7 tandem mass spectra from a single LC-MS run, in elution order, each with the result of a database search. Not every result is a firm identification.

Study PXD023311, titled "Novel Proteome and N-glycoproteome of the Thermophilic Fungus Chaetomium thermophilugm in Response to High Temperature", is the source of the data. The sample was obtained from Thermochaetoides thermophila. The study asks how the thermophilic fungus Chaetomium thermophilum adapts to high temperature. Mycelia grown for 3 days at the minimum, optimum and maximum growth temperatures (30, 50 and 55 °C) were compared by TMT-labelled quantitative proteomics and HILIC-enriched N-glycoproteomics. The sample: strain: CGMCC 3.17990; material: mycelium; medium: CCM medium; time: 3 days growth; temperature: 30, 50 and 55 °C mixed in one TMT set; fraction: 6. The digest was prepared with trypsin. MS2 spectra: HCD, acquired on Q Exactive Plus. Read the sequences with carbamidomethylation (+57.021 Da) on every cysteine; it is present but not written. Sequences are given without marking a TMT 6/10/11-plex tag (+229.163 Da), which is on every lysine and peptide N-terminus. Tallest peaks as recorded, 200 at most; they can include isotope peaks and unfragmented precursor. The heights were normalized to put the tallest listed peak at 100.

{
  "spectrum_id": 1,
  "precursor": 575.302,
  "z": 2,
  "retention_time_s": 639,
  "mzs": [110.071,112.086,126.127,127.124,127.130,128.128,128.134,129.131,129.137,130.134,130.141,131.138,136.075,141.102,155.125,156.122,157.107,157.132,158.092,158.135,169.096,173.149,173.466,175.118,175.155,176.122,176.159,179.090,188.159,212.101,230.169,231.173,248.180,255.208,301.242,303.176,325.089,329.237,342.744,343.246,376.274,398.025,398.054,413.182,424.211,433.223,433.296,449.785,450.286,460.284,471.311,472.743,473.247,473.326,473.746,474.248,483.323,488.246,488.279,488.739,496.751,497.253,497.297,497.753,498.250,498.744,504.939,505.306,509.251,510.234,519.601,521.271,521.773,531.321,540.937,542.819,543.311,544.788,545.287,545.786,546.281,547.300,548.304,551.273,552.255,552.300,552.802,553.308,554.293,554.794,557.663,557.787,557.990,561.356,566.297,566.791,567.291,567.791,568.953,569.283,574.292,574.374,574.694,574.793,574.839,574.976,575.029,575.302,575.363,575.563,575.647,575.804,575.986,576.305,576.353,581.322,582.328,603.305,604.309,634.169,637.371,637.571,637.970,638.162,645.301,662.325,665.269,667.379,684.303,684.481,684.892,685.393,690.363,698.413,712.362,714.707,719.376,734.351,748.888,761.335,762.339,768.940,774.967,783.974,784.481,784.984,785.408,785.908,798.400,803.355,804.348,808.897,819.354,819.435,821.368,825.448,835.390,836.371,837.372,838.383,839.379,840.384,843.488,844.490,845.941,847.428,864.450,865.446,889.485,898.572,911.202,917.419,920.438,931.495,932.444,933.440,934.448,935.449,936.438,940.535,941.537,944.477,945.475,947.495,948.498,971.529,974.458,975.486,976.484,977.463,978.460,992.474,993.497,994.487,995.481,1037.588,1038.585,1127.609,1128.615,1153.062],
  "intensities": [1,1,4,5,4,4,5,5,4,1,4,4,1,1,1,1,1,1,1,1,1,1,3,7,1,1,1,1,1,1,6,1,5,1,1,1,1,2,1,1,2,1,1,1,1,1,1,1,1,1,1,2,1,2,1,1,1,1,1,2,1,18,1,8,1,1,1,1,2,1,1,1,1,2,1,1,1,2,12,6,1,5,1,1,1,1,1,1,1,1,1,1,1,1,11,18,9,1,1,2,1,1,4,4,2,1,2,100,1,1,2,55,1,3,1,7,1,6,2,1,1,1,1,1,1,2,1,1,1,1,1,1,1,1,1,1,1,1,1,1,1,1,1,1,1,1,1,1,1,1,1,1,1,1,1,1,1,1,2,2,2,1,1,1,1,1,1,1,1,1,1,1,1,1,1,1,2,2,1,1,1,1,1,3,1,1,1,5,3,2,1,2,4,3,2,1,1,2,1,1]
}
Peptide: unassigned

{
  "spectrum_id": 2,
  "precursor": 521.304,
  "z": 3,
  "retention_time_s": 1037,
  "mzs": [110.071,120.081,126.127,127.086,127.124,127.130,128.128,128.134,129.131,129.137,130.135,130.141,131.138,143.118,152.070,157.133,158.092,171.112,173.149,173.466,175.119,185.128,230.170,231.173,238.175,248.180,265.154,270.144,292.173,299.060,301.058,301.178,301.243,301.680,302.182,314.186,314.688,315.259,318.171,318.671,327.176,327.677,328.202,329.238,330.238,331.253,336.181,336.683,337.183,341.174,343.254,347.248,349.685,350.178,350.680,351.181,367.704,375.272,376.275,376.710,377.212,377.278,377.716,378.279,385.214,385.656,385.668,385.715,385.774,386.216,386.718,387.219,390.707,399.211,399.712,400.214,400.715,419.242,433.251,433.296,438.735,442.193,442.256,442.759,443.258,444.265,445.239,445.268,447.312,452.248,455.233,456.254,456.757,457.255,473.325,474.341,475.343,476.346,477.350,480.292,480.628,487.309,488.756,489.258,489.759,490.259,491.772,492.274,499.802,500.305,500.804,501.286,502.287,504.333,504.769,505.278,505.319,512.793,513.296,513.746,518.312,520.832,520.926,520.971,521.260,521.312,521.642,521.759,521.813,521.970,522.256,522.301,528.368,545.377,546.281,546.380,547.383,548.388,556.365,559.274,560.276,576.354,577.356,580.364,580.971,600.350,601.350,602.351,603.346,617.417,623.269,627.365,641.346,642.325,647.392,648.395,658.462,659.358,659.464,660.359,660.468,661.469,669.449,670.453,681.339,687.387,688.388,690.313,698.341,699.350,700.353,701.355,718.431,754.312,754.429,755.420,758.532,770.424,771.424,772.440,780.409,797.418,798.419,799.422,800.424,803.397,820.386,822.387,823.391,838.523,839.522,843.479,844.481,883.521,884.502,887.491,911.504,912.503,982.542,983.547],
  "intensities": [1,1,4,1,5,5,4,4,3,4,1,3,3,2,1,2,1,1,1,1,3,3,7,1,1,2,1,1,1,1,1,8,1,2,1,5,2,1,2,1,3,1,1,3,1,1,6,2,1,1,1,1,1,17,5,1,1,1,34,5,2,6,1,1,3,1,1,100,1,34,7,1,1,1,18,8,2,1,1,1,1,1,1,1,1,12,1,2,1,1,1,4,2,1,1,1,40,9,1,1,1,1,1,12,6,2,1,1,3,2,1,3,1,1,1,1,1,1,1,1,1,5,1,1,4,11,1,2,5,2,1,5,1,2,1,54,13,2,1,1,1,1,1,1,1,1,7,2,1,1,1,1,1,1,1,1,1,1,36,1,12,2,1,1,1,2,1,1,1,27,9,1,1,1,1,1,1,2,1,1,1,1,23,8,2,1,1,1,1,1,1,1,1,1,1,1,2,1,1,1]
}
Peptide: no reliable match

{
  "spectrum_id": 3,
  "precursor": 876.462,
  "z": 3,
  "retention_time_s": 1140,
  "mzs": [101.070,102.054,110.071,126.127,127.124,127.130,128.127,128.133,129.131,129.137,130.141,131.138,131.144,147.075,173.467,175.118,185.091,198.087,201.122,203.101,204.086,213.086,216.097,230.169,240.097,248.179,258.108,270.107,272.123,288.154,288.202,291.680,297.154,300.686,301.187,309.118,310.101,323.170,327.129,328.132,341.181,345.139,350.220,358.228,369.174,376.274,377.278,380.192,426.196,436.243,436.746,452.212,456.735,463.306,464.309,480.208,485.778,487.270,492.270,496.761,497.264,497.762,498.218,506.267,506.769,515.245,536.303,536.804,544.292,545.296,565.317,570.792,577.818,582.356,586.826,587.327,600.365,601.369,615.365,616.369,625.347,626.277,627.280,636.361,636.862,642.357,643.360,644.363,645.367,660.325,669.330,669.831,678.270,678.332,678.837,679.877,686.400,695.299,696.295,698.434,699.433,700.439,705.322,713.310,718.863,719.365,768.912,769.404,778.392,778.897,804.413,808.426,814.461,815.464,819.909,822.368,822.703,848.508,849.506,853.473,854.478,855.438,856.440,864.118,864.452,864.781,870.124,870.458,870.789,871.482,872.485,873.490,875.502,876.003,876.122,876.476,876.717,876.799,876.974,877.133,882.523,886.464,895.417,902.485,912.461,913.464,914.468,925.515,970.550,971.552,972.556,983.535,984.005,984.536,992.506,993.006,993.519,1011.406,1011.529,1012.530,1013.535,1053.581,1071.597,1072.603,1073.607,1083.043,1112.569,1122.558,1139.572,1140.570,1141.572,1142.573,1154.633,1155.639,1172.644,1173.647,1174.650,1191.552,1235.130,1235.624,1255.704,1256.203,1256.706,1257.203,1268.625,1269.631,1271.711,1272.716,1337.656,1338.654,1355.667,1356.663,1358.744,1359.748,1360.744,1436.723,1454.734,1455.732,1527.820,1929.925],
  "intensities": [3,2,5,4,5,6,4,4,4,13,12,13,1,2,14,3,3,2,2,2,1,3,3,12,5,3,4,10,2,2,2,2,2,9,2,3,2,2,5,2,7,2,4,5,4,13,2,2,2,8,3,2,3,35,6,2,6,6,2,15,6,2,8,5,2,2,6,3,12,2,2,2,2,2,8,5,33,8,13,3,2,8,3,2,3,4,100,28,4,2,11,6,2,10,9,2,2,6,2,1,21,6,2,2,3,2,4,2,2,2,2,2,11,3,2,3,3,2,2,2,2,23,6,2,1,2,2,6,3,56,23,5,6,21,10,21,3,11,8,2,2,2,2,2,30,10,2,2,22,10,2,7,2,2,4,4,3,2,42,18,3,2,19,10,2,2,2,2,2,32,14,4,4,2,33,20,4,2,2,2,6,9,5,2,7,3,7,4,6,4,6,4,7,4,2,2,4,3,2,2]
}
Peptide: QEGVPDGVEQSVTTVGDVHSK as its M+1 isotope (prob. 99%)
PTMs: only the fixed ones | Matched intensity: 77% | Source protein: Enoyl reductase (ER) domain-containing protein (CTHT_0017840, G0S2N2) | Order not shown by the fragments: P5-D6
Fragment matches:
101.070  immonium Q
102.054  immonium E
110.071  immonium H
126.127  reporter ion
127.124  reporter ion
127.130  reporter ion
128.127  reporter ion
128.133  reporter ion
129.131  reporter ion
129.137  reporter ion
130.141  reporter ion
131.138  reporter ion
131.144  reporter ion
185.091  internal PD-CO
198.087  internal QS-H2O
201.122  internal VT
203.101  internal TT
213.086  internal PD
216.097  internal QS
230.169  tag ion
240.097  internal EQ-H2O
258.108  internal EQ
270.107  internal PDG
272.123  internal DGV
288.154  internal SVT
291.680  y3-H2O^2
300.686  y3^2
301.187  y3^2+i
327.129  internal EQS-H2O
328.132  internal EQS-H2O+i
345.139  internal EQS
350.220  y4^2
358.228  b1
369.174  internal GVPD
376.274  y1
377.278  y1+i
436.243  y6^2
436.746  y6^2+i
463.306  y2
464.309  y2+i
485.778  y7^2
487.270  b2
498.218  internal PDGVE
536.303  y8^2
536.804  y8^2+i
544.292  b3
545.296  b3+i
577.818  y9-H2O^2
582.356  y3-H2O
586.826  y9^2
587.327  y9^2+i
600.365  y3
601.369  y3+i
615.365  a4
616.369  a4+i
625.347  b4-H2O
626.277  internal PDGVEQ
627.280  internal PDGVEQ+i
636.361  y10^2
636.862  y10^2+i
643.360  b4
644.363  b4+i
645.367  b4+2i
679.877  y11^2
699.433  y4
700.439  y4+i
808.426  y13^2
814.461  y5
815.464  y5+i
853.473  y6-H2O
854.478  y6-H2O+i
855.438  b6
856.440  b6+i
870.124  prec-H2O^3
870.458  prec-NH3^3
870.789  prec-NH3^3+i
871.482  y6
872.485  y6+i
873.490  y6+2i
876.122  prec^3
886.464  y15^2
912.461  b7
913.464  b7+i
914.468  b7+2i
970.550  y7
971.552  y7+i
972.556  y7+2i
983.535  a8
984.005  y17-NH3^2
984.536  a8+i
992.506  y17^2
993.006  y17^2+i
1011.529  b8
1012.530  b8+i
1013.535  b8+2i
1053.581  y8-H2O
1071.597  y8
1072.603  y8+i
1073.607  y8+2i
1112.569  a9
1122.558  b9-H2O
1140.570  b9
1141.572  b9+i
1142.573  b9+2i
1154.633  y9-H2O
1155.639  y9-H2O+i
1172.644  y9
1173.647  y9+i
1174.650  y9+2i
1268.625  b10
1269.631  b10+i
1271.711  y10
1272.716  y10+i
1337.656  b11-H2O
1338.654  b11-H2O+i
1355.667  b11
1356.663  b11+i
1358.744  y11
1359.748  y11+i
1360.744  y11+2i
1436.723  b12-H2O
1454.734  b12
1455.732  b12+i

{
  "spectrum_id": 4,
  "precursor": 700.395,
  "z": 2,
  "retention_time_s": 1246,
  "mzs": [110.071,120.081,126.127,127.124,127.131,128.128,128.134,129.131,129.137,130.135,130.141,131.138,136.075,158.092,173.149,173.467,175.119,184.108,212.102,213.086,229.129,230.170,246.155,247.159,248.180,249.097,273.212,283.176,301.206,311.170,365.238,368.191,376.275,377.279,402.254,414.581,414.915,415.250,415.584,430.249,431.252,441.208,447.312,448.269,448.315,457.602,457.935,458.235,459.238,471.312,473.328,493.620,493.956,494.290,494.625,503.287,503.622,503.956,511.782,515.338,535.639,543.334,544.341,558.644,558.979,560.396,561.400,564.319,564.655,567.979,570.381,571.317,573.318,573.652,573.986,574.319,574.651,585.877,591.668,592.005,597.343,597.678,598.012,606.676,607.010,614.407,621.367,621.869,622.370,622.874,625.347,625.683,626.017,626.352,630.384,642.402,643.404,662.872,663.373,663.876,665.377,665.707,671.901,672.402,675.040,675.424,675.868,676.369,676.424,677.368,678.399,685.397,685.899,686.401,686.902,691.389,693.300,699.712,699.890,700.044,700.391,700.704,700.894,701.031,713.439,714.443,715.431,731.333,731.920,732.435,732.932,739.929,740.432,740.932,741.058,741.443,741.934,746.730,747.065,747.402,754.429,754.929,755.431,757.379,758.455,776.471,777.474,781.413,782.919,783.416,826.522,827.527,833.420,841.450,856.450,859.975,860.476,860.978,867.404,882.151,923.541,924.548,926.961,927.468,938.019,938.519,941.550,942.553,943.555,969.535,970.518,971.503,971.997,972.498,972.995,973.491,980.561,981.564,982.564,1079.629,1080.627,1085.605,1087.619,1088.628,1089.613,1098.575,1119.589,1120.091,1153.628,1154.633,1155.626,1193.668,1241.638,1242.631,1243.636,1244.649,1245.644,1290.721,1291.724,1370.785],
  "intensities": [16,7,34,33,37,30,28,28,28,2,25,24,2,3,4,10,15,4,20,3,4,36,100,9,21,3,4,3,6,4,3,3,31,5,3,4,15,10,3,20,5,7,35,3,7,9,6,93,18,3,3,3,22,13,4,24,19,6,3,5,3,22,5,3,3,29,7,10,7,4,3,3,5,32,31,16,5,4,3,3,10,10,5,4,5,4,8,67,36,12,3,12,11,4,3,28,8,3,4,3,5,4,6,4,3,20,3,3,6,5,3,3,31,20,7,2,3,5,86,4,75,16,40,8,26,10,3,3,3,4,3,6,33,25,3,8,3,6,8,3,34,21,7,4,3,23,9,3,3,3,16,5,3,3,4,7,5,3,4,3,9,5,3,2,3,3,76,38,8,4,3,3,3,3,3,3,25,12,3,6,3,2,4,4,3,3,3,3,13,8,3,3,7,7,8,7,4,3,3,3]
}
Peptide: AEIVAIDPDAR as its M+1 isotope (prob. 99%)
PTMs: only the fixed ones | Matched intensity: 47% | Source protein: Alpha-mannosidase (CTHT_0067100, G0SGP6) | Order not shown by the fragments: P8-D9
Fragment matches:
126.127  reporter ion
127.124  reporter ion
127.131  reporter ion
128.128  reporter ion
128.134  reporter ion
129.131  reporter ion
129.137  reporter ion
130.135  reporter ion
130.141  reporter ion
131.138  reporter ion
158.092  y1-NH3
175.119  y1
229.129  y2-NH3
230.170  tag ion
246.155  y2
247.159  y2+i
273.212  a1
301.206  b1
402.254  a2
430.249  b2
431.252  b2+i
441.208  y4-NH3
458.235  y4
459.238  y4+i
515.338  a3
543.334  b3
544.341  b3+i
614.407  a4
642.402  b4
643.404  b4+i
699.890  prec^2
700.391  prec^2+i
700.894  prec^2+2i
713.439  b5
714.443  b5+i
757.379  y7
826.522  b6
827.527  b6+i
856.450  y8
923.541  b7-H2O
924.548  b7-H2O+i
941.550  b7
942.553  b7+i
943.555  b7+2i
969.535  y9
1098.575  y10
1153.628  b9
1154.633  b9+i

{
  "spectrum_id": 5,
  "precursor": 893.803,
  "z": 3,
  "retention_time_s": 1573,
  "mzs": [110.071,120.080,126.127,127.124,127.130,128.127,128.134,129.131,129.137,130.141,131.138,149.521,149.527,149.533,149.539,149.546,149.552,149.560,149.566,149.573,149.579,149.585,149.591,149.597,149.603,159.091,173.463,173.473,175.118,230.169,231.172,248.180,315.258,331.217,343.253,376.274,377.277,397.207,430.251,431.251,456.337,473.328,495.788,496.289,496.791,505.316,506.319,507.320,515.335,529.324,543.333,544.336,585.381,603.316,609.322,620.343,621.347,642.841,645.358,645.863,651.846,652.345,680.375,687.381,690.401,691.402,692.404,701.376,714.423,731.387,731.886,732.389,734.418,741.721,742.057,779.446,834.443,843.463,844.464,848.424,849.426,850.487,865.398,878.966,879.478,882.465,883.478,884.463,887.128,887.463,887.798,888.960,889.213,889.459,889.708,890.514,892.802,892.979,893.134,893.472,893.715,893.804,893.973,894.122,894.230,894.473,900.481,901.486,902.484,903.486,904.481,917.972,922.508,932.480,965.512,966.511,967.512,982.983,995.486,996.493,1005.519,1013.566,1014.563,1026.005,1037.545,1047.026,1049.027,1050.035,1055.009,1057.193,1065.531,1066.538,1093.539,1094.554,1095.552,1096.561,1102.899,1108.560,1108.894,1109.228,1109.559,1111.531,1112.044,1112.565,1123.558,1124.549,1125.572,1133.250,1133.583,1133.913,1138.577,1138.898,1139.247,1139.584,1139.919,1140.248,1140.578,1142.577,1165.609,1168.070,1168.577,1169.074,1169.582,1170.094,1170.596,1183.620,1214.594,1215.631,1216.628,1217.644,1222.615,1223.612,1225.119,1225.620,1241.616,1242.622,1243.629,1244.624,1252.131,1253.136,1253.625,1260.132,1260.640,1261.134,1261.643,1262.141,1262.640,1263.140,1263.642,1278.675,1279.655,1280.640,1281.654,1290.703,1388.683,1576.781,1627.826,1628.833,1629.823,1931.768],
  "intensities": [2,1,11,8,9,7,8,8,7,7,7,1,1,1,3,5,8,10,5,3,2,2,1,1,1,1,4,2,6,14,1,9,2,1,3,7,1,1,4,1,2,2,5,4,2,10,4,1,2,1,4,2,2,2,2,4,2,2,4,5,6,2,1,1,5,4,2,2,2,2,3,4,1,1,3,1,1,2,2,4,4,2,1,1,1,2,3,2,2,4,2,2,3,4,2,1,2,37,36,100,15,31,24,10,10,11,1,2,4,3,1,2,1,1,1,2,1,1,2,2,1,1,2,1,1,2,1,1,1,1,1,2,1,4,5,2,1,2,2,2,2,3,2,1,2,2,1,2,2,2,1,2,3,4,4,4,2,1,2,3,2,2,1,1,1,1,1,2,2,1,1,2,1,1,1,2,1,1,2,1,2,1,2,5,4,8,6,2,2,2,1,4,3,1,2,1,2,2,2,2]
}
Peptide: LIEEEGLSDGDALDQLGCKR as its M+3 isotope (prob. 99%)
PTMs: only the fixed ones | Matched intensity: 44% | Source protein: DNA-directed RNA polymerases I, II, and III subunit RPABC5 (CTHT_0058280, G0SCS7) | Order not shown by the fragments: G10-D11, A12-D14, Q15-K19
Fragment matches:
126.127  reporter ion
127.124  reporter ion
127.130  reporter ion
128.127  reporter ion
128.134  reporter ion
129.131  reporter ion
129.137  reporter ion
130.141  reporter ion
131.138  reporter ion
175.118  y1
230.169  tag ion
231.172  tag ion+i
315.258  a1
343.253  b1
456.337  b2
495.788  y6^2
496.289  y6^2+i
496.791  y6^2+2i
585.381  b3
645.358  y9^2
645.863  y9^2+i
714.423  b4
731.387  y11^2
731.886  y11^2+i
732.389  y4-NH3
843.463  b5
844.464  b5+i
882.465  b6-H2O
887.128  prec-NH3^3
887.463  prec-NH3^3+i
887.798  prec-NH3^3+2i
888.960  y14^2
889.459  y14^2+i
892.802  prec^3
893.134  prec^3+i
893.472  prec^3+2i
893.804  prec^3+3i
900.481  b6
901.486  b6+i
902.484  b6+2i
903.486  b6+3i
1013.566  b7
1014.563  b7+i
1215.631  b9
1216.628  b9+i
1242.622  b19-H2O^2
1576.781  y12

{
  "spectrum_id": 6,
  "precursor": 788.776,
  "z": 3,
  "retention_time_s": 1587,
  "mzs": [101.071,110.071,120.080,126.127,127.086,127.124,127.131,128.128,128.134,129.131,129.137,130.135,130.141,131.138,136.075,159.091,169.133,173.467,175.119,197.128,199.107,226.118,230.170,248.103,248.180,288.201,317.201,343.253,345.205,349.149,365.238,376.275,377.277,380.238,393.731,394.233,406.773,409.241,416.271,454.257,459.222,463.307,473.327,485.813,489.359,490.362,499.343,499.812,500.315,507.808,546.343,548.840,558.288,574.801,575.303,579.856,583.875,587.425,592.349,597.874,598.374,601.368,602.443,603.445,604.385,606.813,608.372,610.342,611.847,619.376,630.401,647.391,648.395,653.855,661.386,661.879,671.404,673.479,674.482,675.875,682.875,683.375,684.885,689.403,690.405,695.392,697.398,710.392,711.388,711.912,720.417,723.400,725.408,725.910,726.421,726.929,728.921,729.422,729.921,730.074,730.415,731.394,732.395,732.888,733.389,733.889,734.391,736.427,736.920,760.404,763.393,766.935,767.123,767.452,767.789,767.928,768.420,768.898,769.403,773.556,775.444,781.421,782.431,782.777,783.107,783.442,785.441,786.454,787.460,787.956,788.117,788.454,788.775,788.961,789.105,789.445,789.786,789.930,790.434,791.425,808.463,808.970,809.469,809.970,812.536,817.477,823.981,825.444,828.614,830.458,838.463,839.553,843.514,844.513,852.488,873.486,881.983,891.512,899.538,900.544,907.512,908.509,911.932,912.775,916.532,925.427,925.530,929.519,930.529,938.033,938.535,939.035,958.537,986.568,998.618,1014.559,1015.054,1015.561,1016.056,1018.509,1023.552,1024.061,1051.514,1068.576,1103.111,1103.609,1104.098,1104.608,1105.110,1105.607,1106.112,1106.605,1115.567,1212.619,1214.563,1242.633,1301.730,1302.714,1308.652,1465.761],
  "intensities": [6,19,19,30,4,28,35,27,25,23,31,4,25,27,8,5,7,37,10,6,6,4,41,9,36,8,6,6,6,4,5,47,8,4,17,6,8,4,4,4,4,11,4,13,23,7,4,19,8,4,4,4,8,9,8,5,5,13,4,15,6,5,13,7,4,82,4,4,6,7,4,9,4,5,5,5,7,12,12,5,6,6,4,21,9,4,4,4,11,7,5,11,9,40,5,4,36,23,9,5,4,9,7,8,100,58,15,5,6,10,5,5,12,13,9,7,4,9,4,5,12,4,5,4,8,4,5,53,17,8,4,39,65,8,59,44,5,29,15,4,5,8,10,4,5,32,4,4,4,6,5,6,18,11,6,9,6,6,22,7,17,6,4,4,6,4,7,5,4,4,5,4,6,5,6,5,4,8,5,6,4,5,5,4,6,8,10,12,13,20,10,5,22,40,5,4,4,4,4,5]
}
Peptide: KPQWPVFDPVTSM(+15.99)K as its M+1 isotope (prob. 90%)
PTMs: oxidation on M13 | Matched intensity: 30% | Source protein: Phosphoribosylformylglycinamidine synthase (CTHT_0031290, G0S4K1) | Order not shown by the fragments: P2-Q3, P5-V6, P9-V10, S12-M13
Fragment matches:
101.071  immonium Q
120.080  immonium F
126.127  reporter ion
127.124  reporter ion
127.131  reporter ion
128.128  reporter ion
128.134  reporter ion
129.131  reporter ion
129.137  reporter ion
130.135  reporter ion
130.141  reporter ion
131.138  reporter ion
159.091  immonium W
230.170  tag ion
376.275  y1
377.277  y1+i
406.773  b3^2
454.257  y6^2
499.812  b4^2
500.315  b4^2+i
546.343  y3-CH4SO
587.425  b1
597.874  b6^2
598.374  b6^2+i
610.342  y3
647.391  y4-CH4SO
648.395  y4-CH4SO+i
671.404  b7^2
711.388  y4
728.921  b8^2
729.422  b8^2+i
729.921  b8^2+2i
782.777  prec-NH3^3
783.107  prec-NH3^3+i
783.442  prec-NH3^3+2i
788.454  prec^3
812.536  b3
843.514  y6-CH4SO
844.513  y6-CH4SO+i
907.512  y6
908.509  y6+i
958.537  y7-CH4SO
998.618  b4
1105.607  y8-CH4SO
1106.605  y8-CH4SO+i
1301.730  y10-CH4SO

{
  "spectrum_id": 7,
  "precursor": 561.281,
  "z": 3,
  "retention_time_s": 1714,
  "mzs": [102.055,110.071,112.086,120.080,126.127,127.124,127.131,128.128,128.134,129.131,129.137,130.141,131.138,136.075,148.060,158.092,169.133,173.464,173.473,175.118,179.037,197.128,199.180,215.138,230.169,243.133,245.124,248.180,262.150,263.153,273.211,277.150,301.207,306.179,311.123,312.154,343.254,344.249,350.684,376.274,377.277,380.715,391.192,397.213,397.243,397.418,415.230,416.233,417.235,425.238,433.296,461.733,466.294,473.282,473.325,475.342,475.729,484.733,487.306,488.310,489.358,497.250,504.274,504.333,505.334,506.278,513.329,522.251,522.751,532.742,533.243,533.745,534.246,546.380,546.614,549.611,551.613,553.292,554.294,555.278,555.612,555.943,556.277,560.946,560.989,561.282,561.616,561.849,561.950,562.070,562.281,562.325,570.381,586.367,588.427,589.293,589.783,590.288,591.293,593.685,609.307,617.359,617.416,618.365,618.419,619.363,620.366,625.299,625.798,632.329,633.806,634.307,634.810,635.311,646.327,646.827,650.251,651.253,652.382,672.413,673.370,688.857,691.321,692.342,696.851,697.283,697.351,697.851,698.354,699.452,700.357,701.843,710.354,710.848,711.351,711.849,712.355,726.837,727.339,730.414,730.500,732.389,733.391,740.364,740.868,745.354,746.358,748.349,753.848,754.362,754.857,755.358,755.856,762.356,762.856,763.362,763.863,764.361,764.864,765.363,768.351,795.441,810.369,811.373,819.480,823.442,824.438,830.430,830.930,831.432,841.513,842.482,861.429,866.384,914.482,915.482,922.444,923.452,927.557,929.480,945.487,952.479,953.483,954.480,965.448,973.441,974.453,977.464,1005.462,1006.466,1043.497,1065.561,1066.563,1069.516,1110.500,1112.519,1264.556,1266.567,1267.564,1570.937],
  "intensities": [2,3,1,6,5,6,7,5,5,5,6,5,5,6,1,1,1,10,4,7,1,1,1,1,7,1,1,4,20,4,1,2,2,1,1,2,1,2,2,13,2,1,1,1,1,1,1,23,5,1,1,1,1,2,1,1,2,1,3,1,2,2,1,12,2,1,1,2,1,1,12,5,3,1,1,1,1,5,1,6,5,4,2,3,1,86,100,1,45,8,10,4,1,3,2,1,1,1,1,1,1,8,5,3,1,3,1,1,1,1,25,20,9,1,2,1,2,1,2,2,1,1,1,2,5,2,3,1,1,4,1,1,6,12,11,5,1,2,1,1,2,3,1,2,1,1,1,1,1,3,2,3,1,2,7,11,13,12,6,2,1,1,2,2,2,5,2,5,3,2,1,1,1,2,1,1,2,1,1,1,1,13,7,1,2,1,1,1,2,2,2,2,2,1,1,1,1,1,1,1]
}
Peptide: ADHFVEDILESR plus a sodium ion in place of a proton (+21.982 Da), site not determined (prob. 90%)
Source protein: glycine--tRNA ligase (CTHT_0023340, G0S4S3)
Fragment matches:
102.055  immonium E
110.071  immonium H
112.086  immonium R-NH3
120.080  immonium F
126.127  reporter ion
127.124  reporter ion
127.131  reporter ion
128.128  reporter ion
128.134  reporter ion
129.131  reporter ion
129.137  reporter ion
130.141  reporter ion
131.138  reporter ion
158.092  y1-NH3
175.118  y1
215.138  internal LE-CO
230.169  tag ion
243.133  internal LE
245.124  y2-NH3
262.150  y2
263.153  y2+i
273.211  a1
277.150  b3^2
301.207  b1
350.684  b4^2
391.192  y3
416.233  b2
417.235  b2+i
475.729  b6^2
504.274  y4
533.243  b7^2
533.745  b7^2+i
534.246  b7^2+2i
553.292  b3
554.294  b3+i
555.278  prec-H2O^3
555.612  prec-H2O^3+i
555.943  prec-H2O^3+2i
556.277  prec-H2O^3+3i
561.282  prec^3
561.616  prec^3+i
561.950  prec^3+2i
562.281  prec^3+3i
589.783  b8^2
590.288  b8^2+i
617.359  y5
618.365  y5+i
625.299  y10-NH3^2
625.798  y10-NH3^2+i
633.806  y10^2
634.307  y10^2+i
634.810  y10^2+2i
635.311  y10^2+3i
646.327  b9^2
646.827  b9^2+i
691.321  y11^2
700.357  b4
701.843  b10-H2O^2
710.848  b10^2
711.351  b10^2+i
711.849  b10^2+2i
712.355  b10^2+3i
732.389  y6
733.391  y6+i
745.354  b11-H2O^2
754.362  b11^2
866.384  y7-NH3
965.448  y8-NH3
1112.519  y9-NH3